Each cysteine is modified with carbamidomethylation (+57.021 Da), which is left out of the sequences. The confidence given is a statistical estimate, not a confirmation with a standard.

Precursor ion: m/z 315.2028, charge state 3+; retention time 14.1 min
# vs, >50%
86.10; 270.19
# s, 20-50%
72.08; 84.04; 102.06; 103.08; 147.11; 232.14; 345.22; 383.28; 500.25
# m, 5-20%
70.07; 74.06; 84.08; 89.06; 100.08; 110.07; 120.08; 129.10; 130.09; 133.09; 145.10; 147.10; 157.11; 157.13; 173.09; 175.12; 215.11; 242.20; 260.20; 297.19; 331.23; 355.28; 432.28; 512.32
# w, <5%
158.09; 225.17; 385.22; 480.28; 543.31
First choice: RLLETAIK (high, 99%)
Mods: none
Chemical formula: C42H78N12O12
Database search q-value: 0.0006
Observed mass: 942.587 Da
Peak annotations: 86.10 imm. L/I; 270.19 b2; 147.11 y1; 383.28 b3; 84.04 imm. E-H2O; 102.06 imm. E; 84.08 imm. K-NH3; 130.09 y1-NH3; 129.10 y1-H2O; 242.20 a2; 355.28 a3; 74.06 y1++; 260.20 y2; 512.32 b4; 432.28 y4; 331.23 y3; 173.09 int TA; 145.10 int TA-CO; 543.31 y5-H2O

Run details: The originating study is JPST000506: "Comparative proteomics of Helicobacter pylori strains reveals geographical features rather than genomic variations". Sample details: organism: Helicobacter pylori. Digestion: trypsin.